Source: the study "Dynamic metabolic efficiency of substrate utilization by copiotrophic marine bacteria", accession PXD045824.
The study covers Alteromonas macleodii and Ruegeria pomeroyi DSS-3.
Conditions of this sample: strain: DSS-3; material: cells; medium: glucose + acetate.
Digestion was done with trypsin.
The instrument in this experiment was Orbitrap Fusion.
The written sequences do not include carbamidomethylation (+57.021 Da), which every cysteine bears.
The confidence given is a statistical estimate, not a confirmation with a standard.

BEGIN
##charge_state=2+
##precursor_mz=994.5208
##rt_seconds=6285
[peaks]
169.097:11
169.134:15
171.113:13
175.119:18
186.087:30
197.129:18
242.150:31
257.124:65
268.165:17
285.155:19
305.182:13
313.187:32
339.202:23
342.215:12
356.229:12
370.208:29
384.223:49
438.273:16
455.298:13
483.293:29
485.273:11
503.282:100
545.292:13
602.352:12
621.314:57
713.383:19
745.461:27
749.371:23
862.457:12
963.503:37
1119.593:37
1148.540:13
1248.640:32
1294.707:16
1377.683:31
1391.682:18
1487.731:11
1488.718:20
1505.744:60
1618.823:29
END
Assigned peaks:
b3 257.124
y12 1505.744
y4 621.314
y9 1119.593
y7 963.503
y10 1248.640
y11 1377.683
b2 186.087
b5 483.293
b4 370.208
y13 1618.823
y5 749.371
int(IQP) 339.202
y12-NH3 1488.718
y1 175.119
a5 455.298
y6 862.457
a4 342.215
y12-H2O 1487.731
Sequence: GQALIQEEGVTIQPYWR
Certainty: 90%
Modifications: none; Elemental formula: C90H138N24O27; Calculated monoisotopic mass: 1987.0163 Da; Mass error: +5.4 ppm; Matched intensity: 54%; Cleavages seen: 12 of 16; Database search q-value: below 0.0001; From protein: Oligopeptide/dipeptide ABC transporter, periplasmic substrate-binding protein (SPO1659, Q5LSV7); Residues: 562-578; Protein's organism: Ruegeria pomeroyi
Looks chimeric with: AVAAAVLGDGNAVEFVPTTGK (2+), giving b2 171.113, b3 242.150, y3 305.182, b4 313.187, b5 384.223, y5 503.282, y6 602.352, y14 1391.682